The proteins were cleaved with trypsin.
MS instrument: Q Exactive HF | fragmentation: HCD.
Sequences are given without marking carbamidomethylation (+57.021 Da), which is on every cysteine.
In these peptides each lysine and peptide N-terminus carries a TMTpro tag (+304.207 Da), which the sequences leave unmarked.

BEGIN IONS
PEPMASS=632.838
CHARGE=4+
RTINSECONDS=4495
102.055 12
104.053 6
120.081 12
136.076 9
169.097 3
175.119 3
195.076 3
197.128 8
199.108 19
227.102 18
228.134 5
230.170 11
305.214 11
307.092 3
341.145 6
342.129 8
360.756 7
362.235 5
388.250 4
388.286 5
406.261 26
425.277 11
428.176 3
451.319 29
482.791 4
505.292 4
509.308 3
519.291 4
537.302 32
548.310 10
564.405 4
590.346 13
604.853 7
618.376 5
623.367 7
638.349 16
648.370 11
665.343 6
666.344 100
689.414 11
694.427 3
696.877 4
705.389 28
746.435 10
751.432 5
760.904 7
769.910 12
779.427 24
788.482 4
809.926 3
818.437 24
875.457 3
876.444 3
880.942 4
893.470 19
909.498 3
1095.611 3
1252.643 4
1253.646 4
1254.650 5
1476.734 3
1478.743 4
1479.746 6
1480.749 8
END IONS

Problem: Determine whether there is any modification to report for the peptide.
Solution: None to report.

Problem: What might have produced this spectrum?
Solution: TMEINPENSIMDELRK
Confidence: 99%
Other possibilities: n/a

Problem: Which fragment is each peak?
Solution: {"imm. E": 102.06, "imm. M": 104.05, "int PE-CO": 199.11, "int PE": 227.10, "int IN": 228.13, "intact tag": 305.21, "int NPE": 341.15, "y3^2": 360.76, "b1": 406.26, "y4^2": 425.28, "int PENS": 428.18, "y1": 451.32, "y5^2": 482.79, "a2": 509.31, "b2-H2O": 519.29, "b2": 537.30, "y6^2": 548.31, "y7^2": 604.85, "a3": 638.35, "y8^2": 648.37, "b3": 666.34, "y9-NH3^2": 696.88, "y9^2": 705.39, "a4": 751.43, "y10-H2O^2": 760.90, "y10^2": 769.91, "b4": 779.43, "y11-NH3^2": 809.93, "y11^2": 818.44, "y12^2": 875.46, "b5-NH3": 876.44, "b5": 893.47, "y6": 1095.61}

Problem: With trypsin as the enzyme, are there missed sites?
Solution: Yes: after R15 (1 in all).

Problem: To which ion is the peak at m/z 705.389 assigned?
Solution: It is y9^2 at m/z 705.389: the last 9 residues (NSIMDELRK), charge 2+.

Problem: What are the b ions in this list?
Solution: b1, b2, b3, b4 and b5.

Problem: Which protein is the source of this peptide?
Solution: Heat shock protein 90-2 (HSP90-2, P55737), residues 604 to 619 (shared; other genes: 11).